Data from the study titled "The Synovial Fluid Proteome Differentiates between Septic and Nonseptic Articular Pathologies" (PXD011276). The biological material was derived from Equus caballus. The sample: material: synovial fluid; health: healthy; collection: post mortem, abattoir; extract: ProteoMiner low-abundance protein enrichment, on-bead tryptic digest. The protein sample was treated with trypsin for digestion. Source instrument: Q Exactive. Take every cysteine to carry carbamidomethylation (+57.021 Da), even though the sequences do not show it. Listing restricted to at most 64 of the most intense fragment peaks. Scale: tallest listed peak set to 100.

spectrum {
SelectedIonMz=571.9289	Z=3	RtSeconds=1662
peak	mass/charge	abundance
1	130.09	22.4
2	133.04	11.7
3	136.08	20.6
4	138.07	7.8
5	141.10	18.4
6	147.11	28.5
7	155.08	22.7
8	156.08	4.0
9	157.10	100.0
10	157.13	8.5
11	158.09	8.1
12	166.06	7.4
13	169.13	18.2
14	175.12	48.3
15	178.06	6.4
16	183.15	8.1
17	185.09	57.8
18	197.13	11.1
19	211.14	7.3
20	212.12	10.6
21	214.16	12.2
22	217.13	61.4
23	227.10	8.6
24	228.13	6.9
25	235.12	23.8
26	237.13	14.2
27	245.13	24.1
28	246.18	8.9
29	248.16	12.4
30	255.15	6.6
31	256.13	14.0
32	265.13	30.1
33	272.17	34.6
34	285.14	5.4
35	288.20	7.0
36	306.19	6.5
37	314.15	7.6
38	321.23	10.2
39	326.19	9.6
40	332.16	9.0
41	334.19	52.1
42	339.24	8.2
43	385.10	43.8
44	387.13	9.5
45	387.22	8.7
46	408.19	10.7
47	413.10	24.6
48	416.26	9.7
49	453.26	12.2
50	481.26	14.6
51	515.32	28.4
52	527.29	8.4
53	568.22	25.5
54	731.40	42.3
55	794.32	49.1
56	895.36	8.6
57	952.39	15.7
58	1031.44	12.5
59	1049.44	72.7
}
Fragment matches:
a2	157.10
y9	1049.44
b2	185.09
internal PVH	334.19
y6	794.32
y1	147.11
y4	568.22
y1-NH3	130.09
y8	952.39
internal FPVH	481.26
internal PGT	256.13
y9-H2O	1031.44
y2	248.16
immonium C(cam)	133.04
y3	408.19
internal PEC	387.13
b3	332.16
y7	895.36
b3-H2O	314.15
Leading candidate: SPFPVHPGTPECCTK (99%)
Mods: only the fixed ones; Error: -0.1 ppm; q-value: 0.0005; Protein's organism: Equus caballus; Measured neutral mass: 1712.765 Da; Cleavage: one end was not made by the enzyme; Order not shown by the fragments: S1-P2, P4-H6, P10-E11